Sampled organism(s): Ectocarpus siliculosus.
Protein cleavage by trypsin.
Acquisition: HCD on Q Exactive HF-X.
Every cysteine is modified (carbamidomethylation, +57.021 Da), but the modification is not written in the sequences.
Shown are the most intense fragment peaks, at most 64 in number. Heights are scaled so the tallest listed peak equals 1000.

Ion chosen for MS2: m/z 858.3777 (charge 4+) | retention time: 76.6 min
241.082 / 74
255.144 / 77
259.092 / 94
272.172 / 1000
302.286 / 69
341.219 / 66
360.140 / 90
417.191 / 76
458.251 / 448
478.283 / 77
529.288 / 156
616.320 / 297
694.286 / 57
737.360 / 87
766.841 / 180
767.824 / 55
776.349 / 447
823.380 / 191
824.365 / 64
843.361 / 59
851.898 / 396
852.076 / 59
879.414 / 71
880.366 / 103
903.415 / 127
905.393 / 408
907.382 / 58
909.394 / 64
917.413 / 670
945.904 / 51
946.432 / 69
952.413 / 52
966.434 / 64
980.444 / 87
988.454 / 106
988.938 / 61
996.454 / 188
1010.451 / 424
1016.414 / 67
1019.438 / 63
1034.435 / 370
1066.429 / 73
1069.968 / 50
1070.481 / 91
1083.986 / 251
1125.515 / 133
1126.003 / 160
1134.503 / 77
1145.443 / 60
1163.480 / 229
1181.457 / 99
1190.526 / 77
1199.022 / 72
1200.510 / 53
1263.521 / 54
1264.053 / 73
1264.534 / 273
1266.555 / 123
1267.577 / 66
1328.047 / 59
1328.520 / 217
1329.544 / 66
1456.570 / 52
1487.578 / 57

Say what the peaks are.
| m/z | ion |
|---|---|
| 272.172 | y2 +PR |
| 458.251 | y3 +W |
| 529.288 | y4 +A |
| 616.320 | y5 +S |
| 776.349 | y6 +C |
| 905.393 | y7 +E |
| 1034.435 | y8 +E |
| 1163.480 | y9 +E |
| 1264.534 | y10 +T |
| 341.219 | b3 +NLI |
| 737.360 | b7 |
| 980.444 | b10 +GGE |
| 766.841 | b15^2 |
| 823.380 | b16^2 +I |
| 851.898 | b17^2 +G |
| 917.413 | b18^2 +M |
| 1010.451 | b19^2 +W |
| 1083.986 | b20^2 +F |
| 1134.503 | b21^2 +T |
| 1199.022 | b22^2 +E |
| 255.144 | y2-NH3 |
| 1125.515 | b21-H2O^2 |
| 1126.003 | b21-NH3^2 |
| 1190.526 | b22-NH3^2 |
| 241.082 | internal-EE-H2O |
| 259.092 | internal-EE |
| 360.140 | internal-TEE |

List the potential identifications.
{"NLIHGSDGGESAQHEIGMWFTEEECSAWPR": "99%"}

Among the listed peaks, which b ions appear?
b3, b7, b10, b15, b16, b17, b18, b19, b20, b21 and b22.

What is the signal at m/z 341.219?
That's b3 at m/z 341.219, in other words the first 3 residues (NLI), charge 1+.

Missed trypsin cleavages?
None were missed.

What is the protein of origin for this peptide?
nucleoside-diphosphate kinase (Esi_0101_0041, D7FGR6), residues 198 to 227.